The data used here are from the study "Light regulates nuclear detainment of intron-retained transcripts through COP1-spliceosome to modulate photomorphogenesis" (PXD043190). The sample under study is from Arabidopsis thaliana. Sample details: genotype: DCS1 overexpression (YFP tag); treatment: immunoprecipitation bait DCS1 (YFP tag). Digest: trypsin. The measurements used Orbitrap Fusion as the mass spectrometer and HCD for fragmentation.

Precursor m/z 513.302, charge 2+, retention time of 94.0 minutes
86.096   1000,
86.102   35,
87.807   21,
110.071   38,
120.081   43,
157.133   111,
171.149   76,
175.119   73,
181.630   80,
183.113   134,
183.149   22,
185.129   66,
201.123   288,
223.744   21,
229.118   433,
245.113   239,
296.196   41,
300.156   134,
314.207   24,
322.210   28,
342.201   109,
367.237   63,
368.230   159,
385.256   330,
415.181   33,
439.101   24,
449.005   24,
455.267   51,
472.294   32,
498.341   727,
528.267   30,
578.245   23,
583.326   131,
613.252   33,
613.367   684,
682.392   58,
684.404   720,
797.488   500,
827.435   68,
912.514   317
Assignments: {"86.096": "imm. L/I", "157.133": "internal LA-CO", "175.119": "y1", "185.129": "internal LA", "201.123": "a2", "229.118": "b2", "300.156": "internal DLA", "314.207": "a3", "342.201": "b3", "368.230": "y3-NH3", "385.256": "y3", "415.181": "internal DLAD", "498.341": "y4", "528.267": "b5", "613.367": "y5", "684.404": "y6", "797.488": "y7", "912.514": "y8"}
Top hit: LDLADLPIR
Match confidence: almost certain
Mods: none; Cleavages seen: 7 of 8; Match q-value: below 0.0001; Measured neutral mass: 1024.589 Da